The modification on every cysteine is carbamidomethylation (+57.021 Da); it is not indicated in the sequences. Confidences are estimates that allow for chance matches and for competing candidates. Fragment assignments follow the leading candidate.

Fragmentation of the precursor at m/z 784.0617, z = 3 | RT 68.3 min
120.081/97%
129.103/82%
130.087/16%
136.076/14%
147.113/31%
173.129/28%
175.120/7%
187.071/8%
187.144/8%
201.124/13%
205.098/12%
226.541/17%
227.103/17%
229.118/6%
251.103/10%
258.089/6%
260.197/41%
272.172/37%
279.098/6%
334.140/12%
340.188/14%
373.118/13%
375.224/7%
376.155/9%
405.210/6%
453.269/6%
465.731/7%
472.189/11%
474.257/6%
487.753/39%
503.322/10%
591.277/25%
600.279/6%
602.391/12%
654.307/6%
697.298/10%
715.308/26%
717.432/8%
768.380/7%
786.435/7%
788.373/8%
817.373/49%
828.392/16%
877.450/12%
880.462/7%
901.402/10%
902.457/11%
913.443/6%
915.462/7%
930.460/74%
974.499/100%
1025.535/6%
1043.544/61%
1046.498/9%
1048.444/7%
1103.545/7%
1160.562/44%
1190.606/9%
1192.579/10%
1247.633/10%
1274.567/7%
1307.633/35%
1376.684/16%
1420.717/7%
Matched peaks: y1 +K 147.11, y2 +I 260.20, y3 +D 375.22, y4 +K 503.32, y5 +V 602.39, y7 +CD 877.45, y8 +P 974.50, y8(2+) 487.75, y9 +E 1103.55, y10 +G 1160.56, y11 +F 1307.63, y12 +L 1420.72, y15(2+) +PEL 880.46, b3 +KFE 405.21, b5 +GE 591.28, b7 +PE 817.37, b8 +L 930.46, b8(2+) 465.73, b9 +L 1043.54, b10 +F 1190.61, b11 +G 1247.63, b12 +E 1376.68, y1-H2O 129.10, y1-NH3 130.09, b8-NH3 913.44, b9-H2O 1025.54, a8 902.46, int EG 187.07, int DI-CO 201.12, int FG 205.10, int EP 227.10, int DI 229.12, int PC 258.09, int FEG 334.14, int PEL 340.19, int PCD 373.12, int PELL 453.27, int PCDV 472.19, int PCDVK 600.28, int PCDVKD 715.31, imm(F) 120.08
Best match: KFEGEPELLFGEPCDVKDIK
Reliability: very strong, 99%
Mods: only the fixed ones | Molecular formula: C106H164N24O34S | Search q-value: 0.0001 | Protein: AICAR transformylase/IMP cyclohydrolase PurH (Ferpe_1967, H9UES2) | Protein's organism: Fervidobacterium pennivorans | Neutral mass: 2349.163 Da | Residues whose order the peaks leave open: K1-E3, G4-E5, P6-E7, C14-D15

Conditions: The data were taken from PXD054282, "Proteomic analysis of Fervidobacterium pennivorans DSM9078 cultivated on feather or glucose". Sample species: Fervidobacterium pennivorans DSM 9078. The sample: strain: DSM 9078; genome: CP003260. Proteolysis was carried out with trypsin. What were the spectra measured on? Orbitrap Exploris 480.